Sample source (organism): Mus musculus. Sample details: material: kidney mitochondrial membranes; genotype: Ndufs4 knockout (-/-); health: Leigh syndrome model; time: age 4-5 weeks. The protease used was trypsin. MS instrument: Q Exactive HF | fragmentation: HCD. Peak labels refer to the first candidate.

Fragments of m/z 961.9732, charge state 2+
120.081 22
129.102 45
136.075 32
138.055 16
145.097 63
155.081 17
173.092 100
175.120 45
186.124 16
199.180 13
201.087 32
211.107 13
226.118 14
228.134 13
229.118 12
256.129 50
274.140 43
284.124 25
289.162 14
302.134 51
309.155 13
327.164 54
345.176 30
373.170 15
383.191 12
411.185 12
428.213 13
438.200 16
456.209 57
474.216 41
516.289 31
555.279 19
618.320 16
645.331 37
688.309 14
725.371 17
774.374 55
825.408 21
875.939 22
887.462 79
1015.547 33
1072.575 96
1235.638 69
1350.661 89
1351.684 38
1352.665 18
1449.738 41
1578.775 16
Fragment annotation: 175.120 [y1] | 289.162 [y2] | 516.289 [y4] | 645.331 [y5] | 774.374 [y6] | 887.462 [y7] | 1015.547 [y8] | 1072.575 [y9] | 1235.638 [y10] | 618.320 [y10++] | 1350.661 [y11] | 1449.738 [y12] | 725.371 [y12++] | 1578.775 [y13] | 825.408 [y14++] | 875.939 [y15++] | 173.092 [b2] | 274.140 [b3] | 345.176 [b4] | 474.216 [b5] | 688.309 [b7] | 155.081 [b2-H2O] | 256.129 [b3-H2O] | 327.164 [b4-H2O] | 456.209 [b5-H2O] | 555.279 [b6-H2O] | 145.097 [a2] | 186.124 [internal GK] | 201.087 [internal AE] | 211.107 [internal EV-H2O] | 228.134 [internal NL] | 229.118 [internal EV] | 284.124 [internal TAE-H2O] | 302.134 [internal TAE] | 373.170 [internal ATAE] | 136.075 [imm Y]
What it could be:
1. TATAEVDYGKLEENLNR	0.99
Mods: none
Theoretical neutral mass: 1921.9381 Da
Explained intensity: 86%
Bond coverage: 14 of 16
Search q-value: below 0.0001
From protein: 4-hydroxy-2-oxoglutarate aldolase, mitochondrial (Hoga1, Q9DCU9)
Location: 41-57
Specificity: one end was not made by the enzyme